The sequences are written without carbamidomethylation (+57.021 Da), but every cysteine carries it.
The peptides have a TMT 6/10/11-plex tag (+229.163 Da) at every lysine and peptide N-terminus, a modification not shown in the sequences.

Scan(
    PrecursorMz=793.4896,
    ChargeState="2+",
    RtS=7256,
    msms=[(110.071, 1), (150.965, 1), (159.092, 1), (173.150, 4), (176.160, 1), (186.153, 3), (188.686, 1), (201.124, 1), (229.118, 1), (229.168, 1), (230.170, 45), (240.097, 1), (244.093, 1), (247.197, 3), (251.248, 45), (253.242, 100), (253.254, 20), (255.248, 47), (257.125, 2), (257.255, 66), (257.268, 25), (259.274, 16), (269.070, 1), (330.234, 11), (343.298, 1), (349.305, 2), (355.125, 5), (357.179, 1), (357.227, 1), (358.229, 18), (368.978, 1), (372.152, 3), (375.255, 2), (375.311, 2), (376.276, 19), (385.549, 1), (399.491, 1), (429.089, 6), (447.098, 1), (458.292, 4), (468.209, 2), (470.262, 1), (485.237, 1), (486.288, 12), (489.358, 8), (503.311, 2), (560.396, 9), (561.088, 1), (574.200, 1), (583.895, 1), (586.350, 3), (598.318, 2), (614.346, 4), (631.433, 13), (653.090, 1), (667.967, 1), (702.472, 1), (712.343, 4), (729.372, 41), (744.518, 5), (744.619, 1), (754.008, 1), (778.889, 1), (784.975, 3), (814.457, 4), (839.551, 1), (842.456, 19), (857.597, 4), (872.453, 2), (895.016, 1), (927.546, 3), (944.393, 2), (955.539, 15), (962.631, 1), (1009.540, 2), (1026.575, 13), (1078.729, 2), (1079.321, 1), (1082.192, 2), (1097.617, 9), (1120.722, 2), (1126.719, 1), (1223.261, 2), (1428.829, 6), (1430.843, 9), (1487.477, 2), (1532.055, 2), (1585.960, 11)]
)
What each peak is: y1 +K 376.276 | y2 +I 489.358 | y3 +A 560.396 | y4 +A 631.433 | y5 +L 744.518 | y6 +L 857.597 | b1 +Q 358.229 | b2 +Q 486.288 | b3 +Q 614.346 | b4 +D 729.372 | b5 +L 842.456 | b6 +L 955.539 | b7 +A 1026.575 | b8 +A 1097.617 | b4-NH3 712.343 | a1 330.234 | a2 458.292 | a3 586.350 | a5 814.457 | a6 927.546 | prec-NH3++ 784.975 | prec 1585.960 | int. QDL 357.179 | int. QQD 372.152 | int. QDLL 470.262 | int. QQDL 485.237 | intact tag 230.170
Candidate peptides:
#1 QQQDLLAAIK: 0.99
Modified residues: only the fixed ones
Formula: C65[13C]8H126N16[15N]2O20
Precursor error: +2.6 ppm
Precursor neutral mass: 1584.965 Da
Peptide ends: one end was not made by the enzyme

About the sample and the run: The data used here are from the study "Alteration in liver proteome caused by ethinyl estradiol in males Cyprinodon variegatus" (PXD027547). Sample: Cyprinodon variegatus. Recorded for this sample: run type: fraction series; material: liver; sex: male; TMT mix: 5 ethinyl estradiol 100 ng/L pools and 5 solvent control (DMSO) pools; time: 7 days exposure. Digested with trypsin. Spectra from LTQ Orbitrap Elite.